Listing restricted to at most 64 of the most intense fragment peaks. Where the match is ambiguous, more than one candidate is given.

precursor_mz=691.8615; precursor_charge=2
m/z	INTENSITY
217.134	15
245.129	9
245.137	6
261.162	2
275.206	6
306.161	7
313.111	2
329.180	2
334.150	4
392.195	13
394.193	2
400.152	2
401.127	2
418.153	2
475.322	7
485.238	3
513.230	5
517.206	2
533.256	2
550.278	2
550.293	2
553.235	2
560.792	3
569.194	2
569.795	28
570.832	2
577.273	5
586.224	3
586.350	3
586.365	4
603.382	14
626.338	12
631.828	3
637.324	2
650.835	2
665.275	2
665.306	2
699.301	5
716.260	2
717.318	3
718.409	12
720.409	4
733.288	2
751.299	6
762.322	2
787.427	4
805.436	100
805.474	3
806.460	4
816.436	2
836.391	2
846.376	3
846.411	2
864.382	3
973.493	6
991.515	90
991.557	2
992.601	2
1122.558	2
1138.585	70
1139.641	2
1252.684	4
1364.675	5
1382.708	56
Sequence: MIFWSDQSLKK
Conf.: 99%
Mods: none
Calculated mass: 1381.7064 Da
Precursor mass error: +1.5 ppm
Bonds covered: 8 of 10
Source protein: Low-density lipoprotein receptor-like (ldlrb, A0A8D0DDB6)
Position in protein: 447-457
Assignments:
  275.206 y2
  475.322 y4
  603.382 y5
  718.409 y6
  805.436 y7
  991.515 y8
  1138.585 y9
  569.795 y9^2+
  626.338 y10^2+
  245.129 b2
  392.195 b3
  665.306 b5
  586.350 y5-NH3
  787.427 y7-H2O
  560.792 y9-H2O^2+
  762.322 b6-H2O
  217.134 a2
  1382.708 precursor
  329.180 QSL internal
  418.153 SDQS internal

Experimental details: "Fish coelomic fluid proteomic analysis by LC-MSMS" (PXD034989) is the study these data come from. The proteins had been digested by trypsin. The mass spectrometer used for acquisition was timsTOF Pro.